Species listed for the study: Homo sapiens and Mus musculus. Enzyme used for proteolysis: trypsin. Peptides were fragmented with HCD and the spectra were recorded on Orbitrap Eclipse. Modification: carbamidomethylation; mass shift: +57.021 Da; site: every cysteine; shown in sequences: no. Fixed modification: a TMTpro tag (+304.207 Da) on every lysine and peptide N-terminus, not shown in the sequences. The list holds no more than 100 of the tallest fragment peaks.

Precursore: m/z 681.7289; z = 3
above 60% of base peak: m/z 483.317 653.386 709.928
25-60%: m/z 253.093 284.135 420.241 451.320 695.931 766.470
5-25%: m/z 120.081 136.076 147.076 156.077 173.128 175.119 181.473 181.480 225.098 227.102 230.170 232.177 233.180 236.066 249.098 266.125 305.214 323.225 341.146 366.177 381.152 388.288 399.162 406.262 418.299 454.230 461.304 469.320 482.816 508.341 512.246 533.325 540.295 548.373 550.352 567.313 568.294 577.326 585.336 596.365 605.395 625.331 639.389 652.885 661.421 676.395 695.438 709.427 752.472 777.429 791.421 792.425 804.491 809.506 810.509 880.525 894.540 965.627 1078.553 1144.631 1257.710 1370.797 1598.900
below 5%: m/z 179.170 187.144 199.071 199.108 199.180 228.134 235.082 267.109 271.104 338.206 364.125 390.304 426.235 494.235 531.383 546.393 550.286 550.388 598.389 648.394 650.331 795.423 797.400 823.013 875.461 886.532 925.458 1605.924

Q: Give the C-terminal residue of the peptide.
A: Q, that is, glutamine.

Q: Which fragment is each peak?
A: [(147.08, "y1"), (199.11, "internal-PE-CO"), (225.10, "internal-DH-CO"), (227.10, "internal-PE"), (228.13, "internal-NL"), (253.09, "internal-DH"), (266.13, "y2-H2O"), (267.11, "y2-NH3"), (284.14, "y2"), (305.21, "whole tag"), (341.15, "internal-PEN"), (366.18, "internal-IDH"), (381.15, "y3-H2O"), (399.16, "y3"), (420.24, "b1"), (454.23, "internal-PENL"), (483.32, "b3++"), (494.24, "y4-H2O"), (512.25, "y4"), (533.33, "b2"), (546.39, "internal-LK"), (567.31, "internal-PENLL"), (596.37, "b5++"), (625.33, "y5"), (653.39, "b6++"), (709.93, "b7++"), (766.47, "b8++"), (823.01, "b9++"), (880.53, "b10++"), (965.63, "b3"), (1078.55, "y9"), (1605.92, "y11-H2O")]

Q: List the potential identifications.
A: DLKPENLLIDHQ, secure